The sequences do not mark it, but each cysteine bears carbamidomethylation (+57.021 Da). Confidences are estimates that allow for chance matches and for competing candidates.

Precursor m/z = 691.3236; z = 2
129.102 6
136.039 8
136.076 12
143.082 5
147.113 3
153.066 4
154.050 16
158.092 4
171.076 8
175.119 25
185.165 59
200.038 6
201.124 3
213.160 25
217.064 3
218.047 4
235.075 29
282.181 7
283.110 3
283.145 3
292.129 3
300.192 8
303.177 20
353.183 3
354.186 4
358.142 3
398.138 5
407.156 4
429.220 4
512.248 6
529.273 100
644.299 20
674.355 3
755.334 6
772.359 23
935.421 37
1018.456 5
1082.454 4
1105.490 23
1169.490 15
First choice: VLSM[Oxidation]YQDPEQR (0.99)
Molecular formula: C58H92N16O21S
Precursor error: -1.2 ppm
Share of listed intensity explained: 85%
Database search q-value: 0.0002
Residues whose order the peaks leave open: V1-L2, P8-E9
Ions assigned:
y4: 529.273
a2: 185.165
y7: 935.421
internal SM[Oxidation]: 235.075
b2: 213.160
y1: 175.119
y6: 772.359
y9-CH4SO: 1105.490
y2: 303.177
y5: 644.299
y9: 1169.490
immonium Y: 136.076
b3: 300.192
b3-H2O: 282.181
y6-NH3: 755.334
y4-NH3: 512.248
y8-CH4SO: 1018.456
internal SM[Oxidation]Y: 398.138
internal YQD: 407.156
y1-NH3: 158.092
b4-H2O: 429.220
y8: 1082.454
b6-CH4SO: 674.355
internal LS: 201.124
internal SM[Oxidation]-H2O: 217.064
internal YQ: 292.129

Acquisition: The peptides result from digestion with trypsin. Instrument and fragmentation method: Q Exactive HF, HCD.